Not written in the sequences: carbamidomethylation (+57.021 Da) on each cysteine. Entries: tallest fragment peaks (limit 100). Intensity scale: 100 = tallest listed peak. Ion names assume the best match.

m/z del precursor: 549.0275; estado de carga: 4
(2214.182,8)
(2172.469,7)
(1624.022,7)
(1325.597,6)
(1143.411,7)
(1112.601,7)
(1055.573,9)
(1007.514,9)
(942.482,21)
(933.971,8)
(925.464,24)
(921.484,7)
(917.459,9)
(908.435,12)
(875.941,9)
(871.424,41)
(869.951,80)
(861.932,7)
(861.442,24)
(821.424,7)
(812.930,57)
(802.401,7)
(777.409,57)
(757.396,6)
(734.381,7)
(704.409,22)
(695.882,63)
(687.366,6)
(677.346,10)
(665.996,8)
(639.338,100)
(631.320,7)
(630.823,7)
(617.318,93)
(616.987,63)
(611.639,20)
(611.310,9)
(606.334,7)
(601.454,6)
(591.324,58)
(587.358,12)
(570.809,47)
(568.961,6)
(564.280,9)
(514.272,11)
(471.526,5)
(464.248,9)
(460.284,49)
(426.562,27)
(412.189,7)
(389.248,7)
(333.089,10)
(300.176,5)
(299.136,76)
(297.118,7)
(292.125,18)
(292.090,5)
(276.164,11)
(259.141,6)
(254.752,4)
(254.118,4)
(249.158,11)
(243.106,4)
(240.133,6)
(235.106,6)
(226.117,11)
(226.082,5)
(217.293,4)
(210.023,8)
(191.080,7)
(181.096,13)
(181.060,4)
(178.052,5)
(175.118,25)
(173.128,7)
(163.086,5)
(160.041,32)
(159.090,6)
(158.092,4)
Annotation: 158.09 is y1-NH3, 175.12 is y1, 235.11 is internal-AY, 243.11 is internal-QN, 259.14 is y2-NH3, 276.16 is y2, 292.13 is internal-YQ, 299.14 is a2, 426.56 is y10³⁺, 464.25 is y4, 514.27 is y8²⁺, 570.81 is y9²⁺, 630.82 is y10-NH3²⁺, 631.32 is y10-NH3²⁺ M+1, 639.34 is y10²⁺, 677.35 is y16³⁺, 687.37 is y11-NH3²⁺, 695.88 is y11²⁺, 777.41 is y12²⁺, 812.93 is y13²⁺, 861.44 is y14-NH3²⁺, 869.95 is y14²⁺, 871.42 is y7, 925.46 is y15-NH3²⁺, 933.97 is y15²⁺
Peptide candidates: {"YYQNAYLHLRPFYSTTR": "firm"}
Molecular formula: C103H145N27O27
Theoretical neutral mass: 2192.0803 Da
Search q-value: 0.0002
Source protein: Alpha-2-macroglobulin-like protein 1 (A2ML1, A8K2U0)
Residues: 434-450
Measured neutral mass: 2192.081 Da
Likely interfering peptide: KAPQLTSSELMAITR [z=3] - 389.25 is y3, 460.28 is y4, 591.32 is y5, 704.41 is y6, 942.48 is b9, 1007.51 is y9, 1055.57 is b10

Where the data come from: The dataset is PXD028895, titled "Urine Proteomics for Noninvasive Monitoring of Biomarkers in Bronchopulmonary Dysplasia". Taxonomy: Homo sapiens. Sample conditions: material: urine; time: within 72 hours of birth; extract: MStern Blotting tryptic digest. Protease used: trypsin. Acquisition details: instrument Q Exactive, fragmentation HCD.